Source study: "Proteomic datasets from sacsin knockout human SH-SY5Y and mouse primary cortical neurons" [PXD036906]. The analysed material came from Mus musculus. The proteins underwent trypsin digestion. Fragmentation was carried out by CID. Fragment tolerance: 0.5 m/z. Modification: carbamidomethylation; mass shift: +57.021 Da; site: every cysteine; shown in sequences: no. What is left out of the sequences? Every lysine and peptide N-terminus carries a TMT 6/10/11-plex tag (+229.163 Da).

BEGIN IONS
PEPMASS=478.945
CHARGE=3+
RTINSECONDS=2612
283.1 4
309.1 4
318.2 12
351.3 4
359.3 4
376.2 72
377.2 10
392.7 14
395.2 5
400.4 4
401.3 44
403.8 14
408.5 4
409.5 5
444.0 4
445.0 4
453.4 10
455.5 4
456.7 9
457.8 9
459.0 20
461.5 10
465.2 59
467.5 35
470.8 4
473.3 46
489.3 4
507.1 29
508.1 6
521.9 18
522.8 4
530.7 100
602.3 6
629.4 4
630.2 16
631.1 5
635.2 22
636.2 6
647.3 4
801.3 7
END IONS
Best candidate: NATSDDILK [75%] / TSLADDNLK [5%]
Another sequence also explains some of the peaks.
Precursor neutral mass: 1433.813 Da
Fragment ions under the best match: 376.2 y1 | 489.3 y2 | 530.7 b8^2 | 473.3 precursor-H2O^3 | 377.2 y1 isotope